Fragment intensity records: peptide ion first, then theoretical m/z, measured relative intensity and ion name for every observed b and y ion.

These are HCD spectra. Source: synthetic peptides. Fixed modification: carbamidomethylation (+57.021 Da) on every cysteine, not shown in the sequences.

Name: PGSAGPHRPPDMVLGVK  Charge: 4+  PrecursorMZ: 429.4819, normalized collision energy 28
147.1128 <58> y1
155.0815 <9> b2
208.6470 <5> y4++
242.1135 <5> b3
246.1812 <9> y2
286.4841 <4> b9+++
302.6455 <2> b7++
303.2027 <28> y3
313.1506 <3> b4
357.1773 <93> b11+++
370.1721 <10> b5
380.6961 <5> b8++
400.8575 <19> b12+++
416.2867 <51> y4
416.9009 <2> y11+++
433.8803 <22> b13+++
449.2518 <16> y12+++
467.2249 <4> b6
468.2590 <24> y13+++
471.5750 <5> b14+++
478.2677 <6> y9++
490.5821 <10> b15+++
491.9380 <20> y14+++
515.3552 <15> y5
520.9487 <21> y15+++
535.2623 <77> b11++
539.9559 <99> y16+++
556.3182 <21> y10++
600.7826 <100> b12++
604.2838 <1> b7
624.8477 <33> y11++
646.3956 <23> y6
650.3168 <66> b13++
673.3741 <20> y12++
701.8848 <21> y13++
706.8588 <9> b14++
735.3695 <48> b15++
737.4034 <11> y14++
760.3849 <6> b8
955.5281 <6> y9
1069.5173 <1> b11

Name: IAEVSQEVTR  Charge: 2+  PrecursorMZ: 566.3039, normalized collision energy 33
175.1190 <14> y1
185.1284 <46> b2
276.1666 <8> y2
314.1711 <32> b3
360.1878 <2> y6++
375.2350 <9> y3
504.2776 <14> y4
632.3362 <17> y5
719.3682 <100> y6
818.4366 <56> y7
947.4792 <71> y8
1018.5164 <47> y9

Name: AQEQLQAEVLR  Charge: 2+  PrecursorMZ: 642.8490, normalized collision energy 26
175.1190 <15> y1
200.1030 <86> b2
288.2030 <20> y2
329.1456 <29> b3
387.2714 <20> y3
414.7505 <2> y7++
457.2041 <18> b4
478.7798 <2> y8++
516.3140 <24> y4
543.3011 <9> y9++
570.2882 <22> b5
587.3511 <62> y5
607.3304 <6> y10++
698.3468 <4> b6
715.4097 <88> y6
769.3839 <5> b7
828.4938 <66> y7
898.4265 <3> b8
956.5524 <49> y8
997.4949 <3> b9
1085.5950 <100> y9
1110.5790 <1> b10

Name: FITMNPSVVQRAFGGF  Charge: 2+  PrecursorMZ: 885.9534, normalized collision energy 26
166.0863 <4> y1
223.1077 <2> y2
261.1598 <15> b2
280.1292 <4> y3
362.2074 <25> b3
427.1976 <5> y4
493.2479 <5> b4
498.2347 <3> y5
582.8116 <13> y11++
607.2908 <23> b5
639.8331 <7> y12++
654.3358 <8> y6
672.8583 <5> b12++
705.3533 <3> y13++
746.3925 <5> b13++
755.8772 <11> y14++
774.9032 <2> b14++
782.3944 <15> y7
803.4139 <4> b15++
881.4628 <27> y8
890.4440 <3> b8
980.5312 <6> y9
1067.5632 <10> y10
1117.5710 <2> b10
1164.6160 <100> y11
1273.6721 <2> b11
1278.6589 <26> y12
1344.7092 <4> b12
1409.6995 <6> y13
1510.7471 <7> y14

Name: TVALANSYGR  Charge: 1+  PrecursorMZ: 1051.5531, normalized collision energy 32
175.1190 <66> y1
201.1234 <31> b2
272.1605 <100> b3
385.2445 <39> b4
395.2037 <26> y3
456.2816 <15> b5
482.2358 <37> y4
570.3246 <13> b6
596.2787 <21> y5
657.3566 <16> b7
667.3158 <15> y6
851.4370 <18> y8

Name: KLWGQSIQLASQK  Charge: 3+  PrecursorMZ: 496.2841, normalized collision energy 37
147.1128 <48> y1
242.1863 <15> b2
275.1714 <27> y2
307.1765 <4> b5++
350.6925 <3> b6++
362.2034 <93> y3
428.2656 <25> b3
433.2405 <100> y4
485.2871 <16> b4
546.3246 <91> y5
613.3456 <36> b5
674.3832 <64> y6
700.3777 <79> b6
787.4672 <6> y7
813.4617 <22> b7
874.4993 <7> y8
941.5203 <9> b8

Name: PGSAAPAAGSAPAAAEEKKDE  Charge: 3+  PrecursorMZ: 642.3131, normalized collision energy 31
148.0604 <13> y1
155.0815 <14> b2
242.1135 <23> b3
263.0874 <6> y2
313.1506 <35> b4
324.6636 <1> y5++
384.1878 <80> b5
389.1849 <3> y6++
391.1823 <16> y3
424.7034 <8> y7++
460.2220 <11> y8++
481.2405 <5> b6
495.7405 <4> y9++
519.2773 <13> y4
544.2669 <83> y10++
552.2776 <17> b7
579.7855 <8> y11++
623.3148 <14> b8
648.3199 <12> y5
651.8123 <10> y13++
680.3362 <7> b9
687.3308 <13> y14++
722.8494 <7> y15++
767.3682 <11> b10
771.3757 <100> y16++
777.3625 <13> y6
806.8943 <17> y17++
838.4053 <23> b11
842.4128 <4> y18++
848.3996 <18> y7
885.9288 <3> y19++
914.4396 <6> y20++
919.4367 <17> y8
990.4738 <9> y9
1006.4952 <3> b13
1087.5266 <44> y10
1158.5637 <5> y11
1245.5957 <2> y12
1302.6172 <6> y13
1373.6543 <3> y14

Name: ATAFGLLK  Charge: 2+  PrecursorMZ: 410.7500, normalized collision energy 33
147.1128 <18> y1
173.0921 <35> b2
260.1969 <37> y2
289.1891 <2> y5++
373.2809 <8> y3
375.2314 <1> y7++
430.3024 <43> y4
577.3708 <69> y5
648.4079 <100> y6
749.4556 <22> y7

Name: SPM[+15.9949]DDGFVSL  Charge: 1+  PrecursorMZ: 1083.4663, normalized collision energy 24
332.1275 <1> b3
447.1544 <7> b4
562.1813 <16> b5
619.2028 <7> b6
766.2712 <44> b7
865.3397 <100> b8
899.3815 <6> y8
952.3717 <29> b9
996.4343 <3> y9

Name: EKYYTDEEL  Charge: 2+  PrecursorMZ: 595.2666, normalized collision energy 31
132.1019 <100> y1
258.1448 <26> b2
261.1445 <10> y2
421.2082 <23> b3
584.2715 <21> b4
606.2617 <4> y5
685.3192 <5> b5
800.3461 <20> b6
929.3887 <30> b7
1058.4313 <25> b8

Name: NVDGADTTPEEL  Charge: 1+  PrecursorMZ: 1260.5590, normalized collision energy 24
214.1186 <2> b2
329.1456 <1> b3
457.2041 <7> b5
487.2399 <68> y4
572.2311 <10> b6
588.2875 <26> y5
673.2787 <15> b7
689.3352 <8> y6
774.3264 <100> b8
804.3622 <8> y7
871.3792 <1> b9
875.3993 <1> y8
932.4207 <5> y9
1000.4218 <8> b10
1047.4476 <9> y10
1129.4644 <22> b11
1146.5161 <2> y11

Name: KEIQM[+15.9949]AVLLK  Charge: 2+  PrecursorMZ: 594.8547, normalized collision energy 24
147.1128 <70> y1
258.1448 <15> b2
260.1969 <55> y2
323.6651 <3> b5++
359.1836 <6> b6++
371.2289 <24> b3
373.2809 <40> y3
408.7178 <19> b7++
409.7439 <5> y7++
465.2599 <13> b8++
466.2859 <4> y8++
472.3493 <7> y4
521.8019 <7> b9++
530.8072 <7> y9++
543.3865 <9> y5
690.4219 <17> y6
717.3600 <12> b6
816.4284 <56> b7
818.4804 <32> y7
929.5125 <100> b8
931.5645 <70> y8
1042.5966 <87> b9
1060.6071 <99> y9

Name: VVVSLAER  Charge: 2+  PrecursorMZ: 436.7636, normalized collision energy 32
175.1190 <16> y1
199.1441 <32> b2
298.2125 <1> b3
304.1616 <2> y2
375.1987 <8> y3
488.2827 <11> y4
575.3148 <51> y5
674.3832 <100> y6
773.4516 <11> y7

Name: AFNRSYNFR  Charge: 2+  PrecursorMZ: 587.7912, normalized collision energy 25
175.1190 <100> y1
219.1128 <28> b2
322.1874 <21> y2
421.7170 <11> y6++
436.2303 <9> y3
478.7385 <18> y7++
489.2568 <44> b4
500.7354 <13> b8++
552.2727 <11> y8++
576.2889 <11> b5
599.2936 <26> y4
686.3256 <77> y5
739.3522 <17> b6
853.3951 <39> b7
1000.4636 <63> b8